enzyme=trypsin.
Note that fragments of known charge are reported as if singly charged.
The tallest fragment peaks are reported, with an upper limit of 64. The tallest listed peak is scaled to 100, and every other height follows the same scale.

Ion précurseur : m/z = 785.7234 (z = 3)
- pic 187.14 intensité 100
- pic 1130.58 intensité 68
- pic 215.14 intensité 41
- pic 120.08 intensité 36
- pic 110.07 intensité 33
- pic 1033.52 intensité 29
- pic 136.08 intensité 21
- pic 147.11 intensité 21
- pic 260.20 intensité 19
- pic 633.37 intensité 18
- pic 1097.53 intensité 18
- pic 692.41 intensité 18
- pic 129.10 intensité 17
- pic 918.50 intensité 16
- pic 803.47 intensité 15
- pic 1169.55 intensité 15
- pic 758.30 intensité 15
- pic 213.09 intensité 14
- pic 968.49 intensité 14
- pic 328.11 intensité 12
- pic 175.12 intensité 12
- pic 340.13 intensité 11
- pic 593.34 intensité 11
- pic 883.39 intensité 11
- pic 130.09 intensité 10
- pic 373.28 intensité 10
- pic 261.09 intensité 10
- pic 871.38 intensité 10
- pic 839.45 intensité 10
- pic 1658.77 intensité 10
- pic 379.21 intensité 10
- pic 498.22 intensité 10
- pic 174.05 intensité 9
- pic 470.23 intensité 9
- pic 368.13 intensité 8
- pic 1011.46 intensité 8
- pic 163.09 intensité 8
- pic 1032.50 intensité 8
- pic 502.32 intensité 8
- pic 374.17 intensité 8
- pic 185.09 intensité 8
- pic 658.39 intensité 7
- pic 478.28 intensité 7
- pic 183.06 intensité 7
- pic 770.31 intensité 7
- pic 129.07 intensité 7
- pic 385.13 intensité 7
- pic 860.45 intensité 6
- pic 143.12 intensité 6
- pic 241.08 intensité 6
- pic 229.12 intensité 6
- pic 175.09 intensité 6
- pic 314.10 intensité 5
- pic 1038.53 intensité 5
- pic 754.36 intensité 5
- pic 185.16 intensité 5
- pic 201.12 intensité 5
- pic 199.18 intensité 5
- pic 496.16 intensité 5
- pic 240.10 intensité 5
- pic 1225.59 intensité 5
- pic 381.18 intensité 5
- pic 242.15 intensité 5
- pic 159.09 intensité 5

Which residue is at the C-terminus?
Lysine (K)

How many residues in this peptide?
Its length is 20 residues.

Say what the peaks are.
  147.11 y1
  260.20 y2
  373.28 y3
  187.14 y3^2
  502.32 y4
  633.37 y5
  803.47 y7
  918.50 y8
  1033.52 y9
  1130.58 y10
  215.14 b2
  593.34 b5
  692.41 b6
  839.45 b7
  968.49 b8
  1097.53 b9
  1225.59 b10
  129.10 y1-H2O
  130.09 y1-NH3
  185.09 internal PD-CO
  213.09 internal PD
  242.15 internal LQ
  261.09 internal ME
  328.11 internal PDD
  374.17 internal IME
  379.21 internal LQH
  385.13 internal PDDG
  478.28 internal LQHV
  498.22 internal PDDGI
  110.07 immonium H

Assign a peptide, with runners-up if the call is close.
{"TLLQHVM[+15.9949]EEQPDDGIMEILK": "99%"}

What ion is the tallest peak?
You are looking at y3^2 at m/z 187.14, which corresponds to the last 3 residues (ILK), charge 2+.

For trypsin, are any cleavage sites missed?
None.

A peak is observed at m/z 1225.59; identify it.
mz=1225.59; ion=b10; description=the first 10 residues (TLLQHVMEEQ), charge 1+